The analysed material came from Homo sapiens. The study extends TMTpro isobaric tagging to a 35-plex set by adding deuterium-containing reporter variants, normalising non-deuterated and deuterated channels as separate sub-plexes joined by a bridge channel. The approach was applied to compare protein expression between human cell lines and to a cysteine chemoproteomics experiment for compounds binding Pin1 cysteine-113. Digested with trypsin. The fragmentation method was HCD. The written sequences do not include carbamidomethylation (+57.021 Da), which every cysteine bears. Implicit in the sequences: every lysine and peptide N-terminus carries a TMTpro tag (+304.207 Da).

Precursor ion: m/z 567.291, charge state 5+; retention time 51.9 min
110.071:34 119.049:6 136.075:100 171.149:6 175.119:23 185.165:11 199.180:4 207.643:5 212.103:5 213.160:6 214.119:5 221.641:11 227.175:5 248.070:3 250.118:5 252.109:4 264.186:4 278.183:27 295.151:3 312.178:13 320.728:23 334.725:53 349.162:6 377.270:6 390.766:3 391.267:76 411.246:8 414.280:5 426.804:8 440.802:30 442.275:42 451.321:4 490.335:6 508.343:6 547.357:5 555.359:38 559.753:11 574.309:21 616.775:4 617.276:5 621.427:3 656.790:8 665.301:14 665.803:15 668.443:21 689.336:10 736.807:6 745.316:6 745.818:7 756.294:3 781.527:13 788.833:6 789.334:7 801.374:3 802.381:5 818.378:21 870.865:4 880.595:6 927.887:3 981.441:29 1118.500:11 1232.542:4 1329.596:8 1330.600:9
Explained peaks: 175.119 -> y1+ +R, 312.178 -> y2+ +H, 411.246 -> y3+ +V, 574.309 -> y4+ +Y, 689.336 -> y5+ +D, 818.378 -> y6+ +E, 981.441 -> y7+ +Y, 1118.500 -> y8+ +H, 559.753 -> y8++, 1232.542 -> y9+ +N, 616.775 -> y9++, 1329.596 -> y10+ +P, 665.301 -> y10++, 745.316 -> y11++ +C, 788.833 -> y12++ +S, 442.275 -> b1+ +H, 221.641 -> b1++, 555.359 -> b2+ +L, 278.183 -> b2++, 668.443 -> b3+ +I, 334.725 -> b3++, 781.527 -> b4+ +L, 391.267 -> b4++, 880.595 -> b5+ +V, 440.802 -> b5++, 490.335 -> b6++ +V, 547.357 -> b7++ +N, 295.151 -> y2-NH3+, 656.790 -> y10-NH3++, 736.807 -> y11-NH3++, 414.280 -> a1+, 185.165 -> LV-CO internal, 199.180 -> LI-CO internal, 212.103 -> PN internal, 213.160 -> LV internal, 214.119 -> VN internal, 227.175 -> LI internal, 248.070 -> SC internal, 252.109 -> NH internal, 349.162 -> PNH internal, 756.294 -> PNHYED internal, 110.071 -> immonium H, 136.075 -> immonium Y, 617.276 -> y9++ isotope, 665.803 -> y10++ isotope, 745.818 -> y11++ isotope, 789.334 -> y12++ isotope, 1330.600 -> y10+ isotope
Shortlist:
1. HLILVVNYSCPNHYEDYVHR, 99%
Modifications: only the fixed ones
Elemental formula: C122[13C]7H191N33[15N]2O35S
Cleavages seen: 19 of 19
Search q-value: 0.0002
Protein match: Probable ATP-dependent RNA helicase DDX46 (DDX46, Q7L014)
Position in protein: 687-706
Protein's organism: Homo sapiens